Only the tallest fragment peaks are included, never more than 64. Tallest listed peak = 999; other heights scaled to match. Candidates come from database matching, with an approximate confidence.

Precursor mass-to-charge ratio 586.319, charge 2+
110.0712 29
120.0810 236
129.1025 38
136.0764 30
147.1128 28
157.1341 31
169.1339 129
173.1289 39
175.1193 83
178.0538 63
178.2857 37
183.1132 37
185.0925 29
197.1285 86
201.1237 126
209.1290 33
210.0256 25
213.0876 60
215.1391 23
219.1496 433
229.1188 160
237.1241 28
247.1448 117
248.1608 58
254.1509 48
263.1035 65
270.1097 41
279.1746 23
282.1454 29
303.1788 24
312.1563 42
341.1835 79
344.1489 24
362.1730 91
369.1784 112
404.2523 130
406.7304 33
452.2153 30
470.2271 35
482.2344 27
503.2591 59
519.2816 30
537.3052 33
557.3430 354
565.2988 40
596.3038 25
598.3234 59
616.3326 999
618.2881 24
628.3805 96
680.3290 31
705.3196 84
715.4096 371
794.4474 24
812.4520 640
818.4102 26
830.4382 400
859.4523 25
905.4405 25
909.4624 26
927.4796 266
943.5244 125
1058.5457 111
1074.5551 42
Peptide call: LDIDSAPITAR
Confidence in the match: near certain
Alternative assignments: none found
Chemical formula: C50H86N14O18
Bond coverage: 7 of 10
Neutral mass: 1170.623 Da
Order taken from the database: P7-A10
Labelled peaks:
110.0712 29 ?
120.0810 236 ?
129.1025 38 ?
136.0764 30 ?
147.1128 28 ?
157.1341 31 ?
169.1339 129 ?
173.1289 39 ?
175.1193 83 y1
178.0538 63 ?
178.2857 37 ?
183.1132 37 ?
185.0925 29 ?
197.1285 86 ?
201.1237 126 a2
209.1290 33 ?
210.0256 25 ?
213.0876 60 ?
215.1391 23 ?
219.1496 433 ?
229.1188 160 b2
237.1241 28 ?
247.1448 117 ?
248.1608 58 ?
254.1509 48 ?
263.1035 65 ?
270.1097 41 ?
279.1746 23 y5 2+
282.1454 29 ?
303.1788 24 ?
312.1563 42 ?
341.1835 79 ?
344.1489 24 internal DID
362.1730 91 ?
369.1784 112 ?
404.2523 130 ?
406.7304 33 ?
452.2153 30 ?
470.2271 35 ?
482.2344 27 ?
503.2591 59 ?
519.2816 30 ?
537.3052 33 ?
557.3430 354 y5
565.2988 40 ?
596.3038 25 ?
598.3234 59 ?
616.3326 999 ?
618.2881 24 ?
628.3805 96 y6
680.3290 31 ?
705.3196 84 ?
715.4096 371 y7
794.4474 24 ?
812.4520 640 ?
818.4102 26 ?
830.4382 400 y8
859.4523 25 ?
905.4405 25 ?
909.4624 26 ?
927.4796 266 ?
943.5244 125 y9
1058.5457 111 y10
1074.5551 42 ?

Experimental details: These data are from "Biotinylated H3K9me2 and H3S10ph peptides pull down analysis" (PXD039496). Taxonomy: Mus musculus. Recorded for this sample: strain: EGFP-SSC cell line; material: spermatogonial stem cell lysate; time: 48 h differentiation co-culture; extract: biotin-streptavidin peptide pull-down, on-bead digest. enzyme=trypsin. Source instrument: Orbitrap Fusion Lumos. The software merged each recognised isotope cluster into one peak at charge 1.